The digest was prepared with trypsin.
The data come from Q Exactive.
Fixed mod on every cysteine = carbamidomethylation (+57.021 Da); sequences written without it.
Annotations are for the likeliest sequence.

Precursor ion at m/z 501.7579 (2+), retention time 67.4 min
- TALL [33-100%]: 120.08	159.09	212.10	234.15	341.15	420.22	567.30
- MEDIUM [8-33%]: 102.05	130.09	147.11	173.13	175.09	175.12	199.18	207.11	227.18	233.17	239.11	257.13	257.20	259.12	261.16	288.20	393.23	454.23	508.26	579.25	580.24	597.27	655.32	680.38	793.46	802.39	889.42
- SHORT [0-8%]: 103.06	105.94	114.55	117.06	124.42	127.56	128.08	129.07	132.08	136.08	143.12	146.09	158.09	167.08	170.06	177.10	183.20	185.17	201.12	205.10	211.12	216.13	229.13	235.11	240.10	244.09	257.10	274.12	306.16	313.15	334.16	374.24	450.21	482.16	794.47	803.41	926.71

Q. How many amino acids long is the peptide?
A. 8 residues in total.

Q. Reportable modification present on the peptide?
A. No reportable modification.

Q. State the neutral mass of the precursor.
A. First m/z − 1.00728, then × 2: 1001.501 Da.

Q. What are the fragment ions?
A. y(1) +R at 175.12, y(3) +FA at 393.23, y(4) +D at 508.26, y(5) +F at 655.32, y(6) +F at 802.39, y(7) +S at 889.42, b(2) +LS at 201.12, y(1)-NH3 at 158.09, y(2)-NH3 at 229.13, a(2) at 173.13, imm(F) at 120.08

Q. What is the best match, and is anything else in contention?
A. LSFFDFAR 99%

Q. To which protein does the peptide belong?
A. Pentapeptide repeat protein (HMPREF9195_01397, A0AA87NQ94, Treponema medium), residues 65 to 72.

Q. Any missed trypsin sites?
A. The peptide contains none.

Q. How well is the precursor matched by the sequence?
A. By calculation the m/z is 501.7558, which means an error of +4.2 ppm.

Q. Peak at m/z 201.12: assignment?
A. m/z 201.12 represents b(2), namely the first 2 residues (LS), charge 1+.